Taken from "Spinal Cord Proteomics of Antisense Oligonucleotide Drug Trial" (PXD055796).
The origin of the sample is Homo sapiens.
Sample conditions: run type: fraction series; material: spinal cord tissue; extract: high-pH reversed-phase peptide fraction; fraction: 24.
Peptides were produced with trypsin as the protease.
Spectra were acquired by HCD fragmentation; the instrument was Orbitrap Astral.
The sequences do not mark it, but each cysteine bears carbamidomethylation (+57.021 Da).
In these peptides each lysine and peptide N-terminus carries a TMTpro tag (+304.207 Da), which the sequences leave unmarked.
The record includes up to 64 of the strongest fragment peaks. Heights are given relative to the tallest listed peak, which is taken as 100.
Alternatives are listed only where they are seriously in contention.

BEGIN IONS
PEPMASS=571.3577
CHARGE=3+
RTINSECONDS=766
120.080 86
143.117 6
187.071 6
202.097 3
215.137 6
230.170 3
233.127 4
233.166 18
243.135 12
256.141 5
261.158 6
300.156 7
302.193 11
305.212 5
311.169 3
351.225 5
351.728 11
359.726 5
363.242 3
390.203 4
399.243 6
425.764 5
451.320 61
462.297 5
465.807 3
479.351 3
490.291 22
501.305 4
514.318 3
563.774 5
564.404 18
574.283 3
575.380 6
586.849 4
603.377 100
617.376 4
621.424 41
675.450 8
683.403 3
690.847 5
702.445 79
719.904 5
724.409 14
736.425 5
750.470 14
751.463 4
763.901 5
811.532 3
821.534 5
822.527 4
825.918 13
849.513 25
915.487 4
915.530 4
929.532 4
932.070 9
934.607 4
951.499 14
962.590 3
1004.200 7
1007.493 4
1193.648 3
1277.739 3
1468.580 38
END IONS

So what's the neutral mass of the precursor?
Mass (neutral) 1711.051 Da, computed as (m/z − 1.00728) × 3.

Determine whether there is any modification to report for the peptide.
No modification to report.

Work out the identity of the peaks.
451.320 (y1 +K), 564.404 (y2 +L), 621.424 (y3 +G), 750.470 (y4 +E), 490.291 (b2 +GQ), 603.377 (b3 +L), 702.445 (b4 +V), 849.513 (b5 +F), 962.590 (b6 +L), 462.297 (a2), 575.380 (a3), 934.607 (a6), 187.071 (int EG), 215.137 (int LE-CO), 233.166 (int FL-CO), 243.135 (int LE), 261.158 (int FL), 300.156 (int LEG), 390.203 (int FLE), 120.080 (Imm-F), 305.212 (cleaved tag)

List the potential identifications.
GQLVFLEGLK (prob. 0.99)

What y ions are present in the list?
y1, y2, y3 and y4.

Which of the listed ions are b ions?
b2, b3, b4, b5 and b6.

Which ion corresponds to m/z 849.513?
m/z: 849.513 | Ion: b5 | Description: the first 5 residues (GQLVF), charge 1+

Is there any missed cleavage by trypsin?
No site was missed.